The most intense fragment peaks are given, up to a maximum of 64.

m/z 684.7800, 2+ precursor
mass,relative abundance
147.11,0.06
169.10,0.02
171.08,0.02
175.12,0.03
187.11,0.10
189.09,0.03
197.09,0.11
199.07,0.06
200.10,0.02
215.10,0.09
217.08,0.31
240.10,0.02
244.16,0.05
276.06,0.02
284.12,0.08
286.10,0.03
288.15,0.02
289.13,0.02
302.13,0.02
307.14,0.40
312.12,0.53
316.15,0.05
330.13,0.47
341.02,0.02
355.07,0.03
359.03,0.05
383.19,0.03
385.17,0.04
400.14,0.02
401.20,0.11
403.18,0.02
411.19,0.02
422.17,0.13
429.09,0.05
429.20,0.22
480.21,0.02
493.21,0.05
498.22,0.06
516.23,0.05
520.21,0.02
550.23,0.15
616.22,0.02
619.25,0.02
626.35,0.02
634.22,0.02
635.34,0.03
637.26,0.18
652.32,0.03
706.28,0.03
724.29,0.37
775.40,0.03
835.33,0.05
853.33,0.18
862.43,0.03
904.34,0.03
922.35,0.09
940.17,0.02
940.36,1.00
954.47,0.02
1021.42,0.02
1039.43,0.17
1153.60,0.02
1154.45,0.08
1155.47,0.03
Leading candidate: (+42.01)-ATDVSESSGADC(+57.02)K
Probability correct: 0.99
Close rivals: none
Mass error: -4.1 ppm
Explained intensity: 86%
Bond coverage: 11 of 12
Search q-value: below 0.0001
Neutral mass: 1367.545 Da
Order taken from the database: A1-T2
Assignments: 940.36 [y9]; 312.12 [b3-H2O]; 330.13 [b3]; 307.14 [y2]; 724.29 [y7]; 217.08 [internal TD]; 429.20 [b4]; 853.33 [y8]; 637.26 [y6]; 1039.43 [y10]; 550.23 [y5]; 422.17 [y3]; 197.09 [b2-H2O]; 401.20 [a4]; 187.11 [a2]; 922.35 [y9-H2O]; 215.10 [b2]; 1154.45 [y11]; 498.22 [b5-H2O]; 199.07 [internal TD-H2O]; 147.11 [y1]; 316.15 [internal TDV]; 516.23 [b5]; 835.33 [y8-H2O]; 493.21 [y4]; 189.09 [internal TD-CO]; 706.28 [y7-H2O]; 411.19 [b4-H2O]; 619.25 [y6-H2O]; 302.13 [a3]; 403.18 [internal TDVS]; 1021.42 [y10-H2O]; 289.13 [y2-H2O]; 276.06 [internal DC(+57.02)]

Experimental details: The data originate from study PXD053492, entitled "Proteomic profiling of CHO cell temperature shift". The sample is from Cricetulus griseus. Digestion enzyme: trypsin. For these measurements the instrument was Orbitrap Eclipse and fragmentation was done by HCD.